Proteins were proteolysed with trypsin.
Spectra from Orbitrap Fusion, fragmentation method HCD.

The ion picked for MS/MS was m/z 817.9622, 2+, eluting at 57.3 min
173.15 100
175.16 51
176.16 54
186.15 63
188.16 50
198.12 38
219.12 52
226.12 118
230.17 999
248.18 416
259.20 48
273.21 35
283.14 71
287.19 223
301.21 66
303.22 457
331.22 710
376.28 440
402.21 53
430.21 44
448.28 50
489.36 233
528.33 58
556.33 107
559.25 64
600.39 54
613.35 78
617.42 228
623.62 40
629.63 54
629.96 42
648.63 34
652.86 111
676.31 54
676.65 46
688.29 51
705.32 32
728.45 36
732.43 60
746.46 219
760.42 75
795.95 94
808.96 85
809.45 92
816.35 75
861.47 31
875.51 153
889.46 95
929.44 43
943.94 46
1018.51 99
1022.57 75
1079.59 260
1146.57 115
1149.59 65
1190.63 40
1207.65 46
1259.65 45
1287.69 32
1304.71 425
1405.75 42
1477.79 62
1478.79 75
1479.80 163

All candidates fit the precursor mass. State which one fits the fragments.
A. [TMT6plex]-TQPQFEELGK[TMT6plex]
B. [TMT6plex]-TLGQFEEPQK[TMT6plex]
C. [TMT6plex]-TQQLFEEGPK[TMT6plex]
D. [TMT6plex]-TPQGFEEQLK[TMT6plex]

D fits best. b and y ions with a match: 7 for A, 5 for B, 5 for C and 18 for D.

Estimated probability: 0.99
Peak assignments: 376.28 is y1 +K[TMT6plex]; 489.36 is y2 +L; 617.42 is y3 +Q; 746.46 is y4 +E; 875.51 is y5 +E; 1022.57 is y6 +F; 1079.59 is y7 +G; 1207.65 is y8 +Q; 1304.71 is y9 +P; 652.86 is y9++; 331.22 is b1 +[TMT6plex]-T; 556.33 is b3 +PQ; 613.35 is b4 +G; 760.42 is b5 +F; 889.46 is b6 +E; 1018.51 is b7 +E; 1146.57 is b8 +Q; 1259.65 is b9 +L; 600.39 is y3-NH3; 728.45 is y4-H2O; 1190.63 is y8-NH3; 1287.69 is y9-NH3; 303.22 is a1; 528.33 is a3; 732.43 is a5; 861.47 is a6; 808.96 is precursor-H2O++; 809.45 is precursor-NH3++; 198.12 is PQ-CO internal; 226.12 is PQ internal; 283.14 is PQG internal; 430.21 is PQGF internal; 559.25 is PQGFE internal; 688.29 is PQGFEE internal; 230.17 is intact tag